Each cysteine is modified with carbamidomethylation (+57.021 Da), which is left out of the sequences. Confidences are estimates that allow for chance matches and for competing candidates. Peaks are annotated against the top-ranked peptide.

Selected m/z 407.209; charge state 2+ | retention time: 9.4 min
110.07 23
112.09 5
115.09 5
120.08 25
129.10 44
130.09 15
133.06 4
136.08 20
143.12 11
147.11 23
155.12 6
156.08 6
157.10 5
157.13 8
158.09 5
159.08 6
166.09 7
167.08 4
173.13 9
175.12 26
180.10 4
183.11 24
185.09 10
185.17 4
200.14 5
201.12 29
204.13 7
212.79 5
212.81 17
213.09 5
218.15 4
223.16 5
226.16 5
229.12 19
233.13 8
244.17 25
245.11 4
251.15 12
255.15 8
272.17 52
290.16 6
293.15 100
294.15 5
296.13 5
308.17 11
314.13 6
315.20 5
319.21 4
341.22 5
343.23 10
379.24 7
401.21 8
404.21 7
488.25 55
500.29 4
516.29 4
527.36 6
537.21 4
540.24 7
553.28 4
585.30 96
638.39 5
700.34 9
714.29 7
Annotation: 175.12 is y1 +R, 272.17 is y2 +P, 401.21 is y3 +E, 488.25 is y4 +S, 585.30 is y5 +P, 293.15 is y5 2+, 229.12 is b2 +LD, 158.09 is y1-NH3, 255.15 is y2-NH3, 201.12 is a2, 157.10 is internal PS-CO, 167.08 is internal PS-H2O, 185.09 is internal PS, 213.09 is internal DP, 296.13 is internal PSE-H2O, 314.13 is internal PSE, 112.09 is R-NH3 immonium
Sequence: LDPSEPR (prob. 99%)
Modified residues: none
Formula: C34H56N10O13
Backbone bonds with an ion: 5 of 6
Protein's organism: Danio rerio
Stretches of unproven order: L1-D2

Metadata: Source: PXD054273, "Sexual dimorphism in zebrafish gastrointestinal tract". Sampled organism(s): Danio rerio. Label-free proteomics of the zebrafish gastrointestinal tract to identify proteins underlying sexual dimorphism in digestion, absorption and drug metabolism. Recorded for this sample: material: gastrointestinal tract. The digest was prepared with trypsin. Instrument: Q Exactive HF, HCD.